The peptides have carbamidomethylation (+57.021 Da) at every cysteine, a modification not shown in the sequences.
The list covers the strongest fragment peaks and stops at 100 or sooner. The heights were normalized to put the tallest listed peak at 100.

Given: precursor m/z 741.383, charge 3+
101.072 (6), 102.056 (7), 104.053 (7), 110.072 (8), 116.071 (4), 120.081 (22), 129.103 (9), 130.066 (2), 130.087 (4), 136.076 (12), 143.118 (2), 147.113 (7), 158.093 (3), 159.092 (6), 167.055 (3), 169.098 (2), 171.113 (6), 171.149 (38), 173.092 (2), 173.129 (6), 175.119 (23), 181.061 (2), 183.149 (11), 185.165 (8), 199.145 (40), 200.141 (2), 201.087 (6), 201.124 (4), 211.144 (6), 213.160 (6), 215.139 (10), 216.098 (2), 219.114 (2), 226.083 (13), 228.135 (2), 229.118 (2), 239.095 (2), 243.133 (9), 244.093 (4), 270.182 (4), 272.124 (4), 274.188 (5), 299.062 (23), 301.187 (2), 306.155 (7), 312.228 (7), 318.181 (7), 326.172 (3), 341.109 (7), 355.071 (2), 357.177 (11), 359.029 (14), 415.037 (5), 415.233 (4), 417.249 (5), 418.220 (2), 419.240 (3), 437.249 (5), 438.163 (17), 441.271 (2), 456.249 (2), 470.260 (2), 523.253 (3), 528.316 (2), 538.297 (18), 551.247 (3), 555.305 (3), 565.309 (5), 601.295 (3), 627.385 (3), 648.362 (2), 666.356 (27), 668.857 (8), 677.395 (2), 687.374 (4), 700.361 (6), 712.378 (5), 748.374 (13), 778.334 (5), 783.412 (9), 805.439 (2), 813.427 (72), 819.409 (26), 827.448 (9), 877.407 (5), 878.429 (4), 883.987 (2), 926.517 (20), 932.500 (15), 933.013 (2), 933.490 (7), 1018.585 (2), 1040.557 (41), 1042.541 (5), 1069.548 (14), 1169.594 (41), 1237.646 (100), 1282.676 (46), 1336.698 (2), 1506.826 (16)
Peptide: ENDPLFGIVPAHIASTAAGWR (secure, 99%)
Chemical formula: C101H152N28O29; Monoisotopic mass: 2221.1280 Da; Intensity explained: 36%; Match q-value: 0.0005; Order taken from the database: E1-N2, D3-P4, G7-I8, P10-A11, S15-A18, G19-W20
Fragment ions:
mz,ion
102.056,a1
110.072,immonium H
120.081,immonium F
158.093,y1-NH3
159.092,immonium W
175.119,y1
216.098,a2
226.083,b2-H2O
244.093,b2
270.182,int. GIV
306.155,int. PAH
318.181,int. LFG
326.172,int. DPL
341.109,b3-H2O
415.233,int. PLFG
417.249,int. FGIV
418.220,y3
419.240,int. PAHI
438.163,b4-H2O
528.316,int. PLFGI
551.247,b5-H2O
627.385,int. PLFGIV
668.857,y13++
748.374,y7
819.409,y8
827.448,y16++
883.987,y17++
932.500,y9
1069.548,y10
1237.646,y12
1336.698,y13
1506.826,y15

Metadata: Species: Trypanosoma brucei. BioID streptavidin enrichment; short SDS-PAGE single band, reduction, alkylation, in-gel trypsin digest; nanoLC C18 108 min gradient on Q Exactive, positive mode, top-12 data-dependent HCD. Conditions of this sample: material: cells; time: bloodstream form. Protein cleavage by trypsin. Which instrument? Q Exactive. Charge deconvolution was applied to those fragments whose charge was readable.